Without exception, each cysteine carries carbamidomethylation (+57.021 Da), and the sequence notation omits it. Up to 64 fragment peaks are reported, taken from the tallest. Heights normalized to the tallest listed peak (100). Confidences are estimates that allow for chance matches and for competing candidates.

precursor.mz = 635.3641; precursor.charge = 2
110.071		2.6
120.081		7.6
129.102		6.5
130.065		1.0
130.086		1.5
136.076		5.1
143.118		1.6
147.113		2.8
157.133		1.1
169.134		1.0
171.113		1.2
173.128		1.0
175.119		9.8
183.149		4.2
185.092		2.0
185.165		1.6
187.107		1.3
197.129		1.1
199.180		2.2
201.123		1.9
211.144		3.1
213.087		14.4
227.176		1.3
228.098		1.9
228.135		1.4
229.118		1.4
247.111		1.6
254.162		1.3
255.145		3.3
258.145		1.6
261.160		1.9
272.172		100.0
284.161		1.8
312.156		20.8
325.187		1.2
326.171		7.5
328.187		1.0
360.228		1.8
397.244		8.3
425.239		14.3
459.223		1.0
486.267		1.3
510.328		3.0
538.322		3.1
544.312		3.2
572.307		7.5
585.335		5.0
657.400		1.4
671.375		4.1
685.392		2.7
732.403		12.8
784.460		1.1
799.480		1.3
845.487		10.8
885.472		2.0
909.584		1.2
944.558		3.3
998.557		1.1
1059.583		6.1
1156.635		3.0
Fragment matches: imm F at 120.081; y1 at 175.119; a2 at 183.149; int PD-CO at 185.092; b2 at 211.144; int PD at 213.087; y2-H2O at 254.162; y2-NH3 at 255.145; int LF at 261.160; y2 at 272.172; int PDV at 312.156; b3 at 326.171; int DVL at 328.187; int VLF at 360.228; a4 at 397.244; b4 at 425.239; y4 at 486.267; a5 at 510.328; b5 at 538.322; int PDVLF at 572.307; y5 at 585.335; a6 at 657.400; int PDVLFV at 671.375; b6 at 685.392; y6 at 732.403; b7 at 784.460; y7 at 845.487; y8 at 944.558; b9 at 998.557; y9 at 1059.583; y10 at 1156.635
Rank 1: IPDVLFVVDPR [99%]
Chemical formula: C60H96N14O16
Calculated mass: 1268.7129 Da
Intensity explained: 83%
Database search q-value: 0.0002
Observed mass: 1268.714 Da

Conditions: Digestion enzyme: trypsin. The measurements used Orbitrap Exploris 480 as the mass spectrometer and HCD for fragmentation.